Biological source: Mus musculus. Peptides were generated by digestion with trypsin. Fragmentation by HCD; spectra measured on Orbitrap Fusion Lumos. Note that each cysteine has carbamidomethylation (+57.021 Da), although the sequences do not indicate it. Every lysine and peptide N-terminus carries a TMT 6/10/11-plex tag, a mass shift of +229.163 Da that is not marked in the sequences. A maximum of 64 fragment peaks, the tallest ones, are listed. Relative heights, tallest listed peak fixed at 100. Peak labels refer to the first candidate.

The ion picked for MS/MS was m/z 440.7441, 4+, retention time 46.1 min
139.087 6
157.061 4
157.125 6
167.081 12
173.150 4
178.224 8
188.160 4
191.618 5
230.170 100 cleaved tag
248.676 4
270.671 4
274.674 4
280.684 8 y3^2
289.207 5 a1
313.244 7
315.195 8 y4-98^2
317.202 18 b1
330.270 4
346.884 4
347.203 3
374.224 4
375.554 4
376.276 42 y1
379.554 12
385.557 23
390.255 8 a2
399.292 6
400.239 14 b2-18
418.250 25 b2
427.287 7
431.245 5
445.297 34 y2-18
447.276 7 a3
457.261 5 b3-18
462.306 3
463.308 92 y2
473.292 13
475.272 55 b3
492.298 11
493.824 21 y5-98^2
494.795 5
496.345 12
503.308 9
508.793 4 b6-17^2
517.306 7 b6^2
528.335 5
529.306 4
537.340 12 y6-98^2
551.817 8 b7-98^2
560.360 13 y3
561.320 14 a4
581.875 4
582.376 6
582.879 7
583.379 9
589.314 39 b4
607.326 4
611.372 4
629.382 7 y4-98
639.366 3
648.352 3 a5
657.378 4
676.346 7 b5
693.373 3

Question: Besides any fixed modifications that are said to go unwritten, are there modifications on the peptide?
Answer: Yes, the peptide bears phosphorylation on S7.

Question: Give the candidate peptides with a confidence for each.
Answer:
- STGNSKS[Phospho]PSK, 99%